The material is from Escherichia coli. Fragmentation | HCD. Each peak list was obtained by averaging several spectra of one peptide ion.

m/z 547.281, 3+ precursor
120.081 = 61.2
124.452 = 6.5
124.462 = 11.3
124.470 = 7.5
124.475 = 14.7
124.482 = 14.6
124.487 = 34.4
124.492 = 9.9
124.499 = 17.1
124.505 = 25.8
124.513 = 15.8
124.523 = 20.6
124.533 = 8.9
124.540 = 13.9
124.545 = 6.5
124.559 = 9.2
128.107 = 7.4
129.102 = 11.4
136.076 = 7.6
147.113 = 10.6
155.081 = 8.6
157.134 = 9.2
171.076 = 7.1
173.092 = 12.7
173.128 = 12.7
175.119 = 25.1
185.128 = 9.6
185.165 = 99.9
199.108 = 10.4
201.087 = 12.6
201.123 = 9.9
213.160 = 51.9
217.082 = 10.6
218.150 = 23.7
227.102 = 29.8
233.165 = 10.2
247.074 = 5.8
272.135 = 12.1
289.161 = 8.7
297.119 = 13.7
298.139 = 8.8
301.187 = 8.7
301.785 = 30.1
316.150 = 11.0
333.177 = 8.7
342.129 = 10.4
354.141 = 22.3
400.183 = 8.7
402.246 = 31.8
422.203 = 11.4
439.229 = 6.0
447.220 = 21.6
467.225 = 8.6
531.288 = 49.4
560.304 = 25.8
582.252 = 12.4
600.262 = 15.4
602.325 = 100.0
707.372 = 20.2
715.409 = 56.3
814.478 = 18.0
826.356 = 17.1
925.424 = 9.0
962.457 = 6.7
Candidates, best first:
#1 EANGLDPEVLAEINR, 0.99
Modifications: none
Calculated monoisotopic mass: 1638.8213 Da
Bonds covered: 9 of 14
Protein: Enterobactin synthase component F (entF, P11454)
Position in protein: 1178-1192
Fragment matches: [(175.119, "y1+"), (289.161, "y2+"), (402.246, "y3+"), (531.288, "y4+"), (602.325, "y5+"), (715.409, "y6+"), (814.478, "y7+"), (201.087, "b2+"), (600.262, "b6+"), (826.356, "b8+"), (925.424, "b9+"), (272.135, "y2-NH3+"), (297.119, "b3-H2O+"), (354.141, "b4-H2O+"), (467.225, "b5-H2O+"), (582.252, "b6-H2O+"), (173.092, "a2+"), (342.129, "internal DPE"), (400.183, "internal NGLD")]